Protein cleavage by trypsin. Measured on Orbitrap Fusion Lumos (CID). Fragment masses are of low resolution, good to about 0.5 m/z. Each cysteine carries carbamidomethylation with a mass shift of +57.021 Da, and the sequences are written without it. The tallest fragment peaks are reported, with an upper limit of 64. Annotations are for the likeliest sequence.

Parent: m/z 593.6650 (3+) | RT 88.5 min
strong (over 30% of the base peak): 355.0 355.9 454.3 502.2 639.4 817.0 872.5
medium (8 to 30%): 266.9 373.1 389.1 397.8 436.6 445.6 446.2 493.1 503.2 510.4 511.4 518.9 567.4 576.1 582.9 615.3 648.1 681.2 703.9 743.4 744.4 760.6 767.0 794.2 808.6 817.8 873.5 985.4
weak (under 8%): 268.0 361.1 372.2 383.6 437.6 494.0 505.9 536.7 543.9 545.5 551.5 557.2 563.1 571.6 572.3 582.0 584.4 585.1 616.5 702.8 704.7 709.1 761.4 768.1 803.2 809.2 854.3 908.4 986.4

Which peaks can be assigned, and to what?
373.1 y3
502.2 y4
615.3 y5
743.4 y6
372.2 y6^2
872.5 y7
436.6 y7^2
985.4 y8
493.1 y8^2
681.2 b6
794.2 b7
397.8 b7^2
454.3 b8^2
518.9 b9^2
582.9 b10^2
639.4 b11^2
703.9 b12^2
760.6 b13^2
817.0 b14^2
355.0 y3-H2O
503.2 y4 13C
616.5 y5 13C
873.5 y7 13C
986.4 y8 13C

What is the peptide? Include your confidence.
LHNMNALLEQIELLK (99%)

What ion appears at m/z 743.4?
m/z 743.4 = y6; the last 6 residues (QIELLK), charge 1+.

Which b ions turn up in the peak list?
b6, b7, b8, b9, b10, b11, b12, b13 and b14.

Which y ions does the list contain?
y3, y4, y5, y6, y7 and y8.

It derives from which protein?
DUF4795 domain-containing protein (PIBRA_LOCUS3568, A0A9P0X8T8, Pieris brassicae), residues 437 to 451 (shared; other genes: 1).